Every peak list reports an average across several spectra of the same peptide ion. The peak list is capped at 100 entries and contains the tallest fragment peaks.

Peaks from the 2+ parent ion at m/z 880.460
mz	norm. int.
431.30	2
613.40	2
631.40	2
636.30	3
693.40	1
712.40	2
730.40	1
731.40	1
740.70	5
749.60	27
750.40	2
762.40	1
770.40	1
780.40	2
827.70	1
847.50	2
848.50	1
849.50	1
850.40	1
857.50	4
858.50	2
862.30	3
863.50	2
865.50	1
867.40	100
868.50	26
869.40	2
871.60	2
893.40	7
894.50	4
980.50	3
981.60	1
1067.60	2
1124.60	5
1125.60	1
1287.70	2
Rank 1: VYPLYGSLPPNQQQR - almost certain
Mods: none; Monoisotopic mass: 1758.9053 Da; Stretches of unproven order: V1-Y2, P3-Y5, P10-Q12, Q13-R15
Interpreted peaks: 431.30 -> y3+, 636.30 -> b5+, 693.40 -> b6+, 749.60 -> y13++, 762.40 -> b7-H2O+, 770.40 -> y6+, 780.40 -> b7+, 867.40 -> y7+, 868.50 -> y7+ isotope, 893.40 -> b8+, 894.50 -> b8+ isotope, 980.50 -> y8+, 981.60 -> y8+ isotope, 1124.60 -> y10+, 1125.60 -> y10+ isotope

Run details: The biological material was derived from Schizosaccharomyces pombe. Fragmentation was done with CID. Fragments were measured at unit resolution, so match them within 0.5 m/z.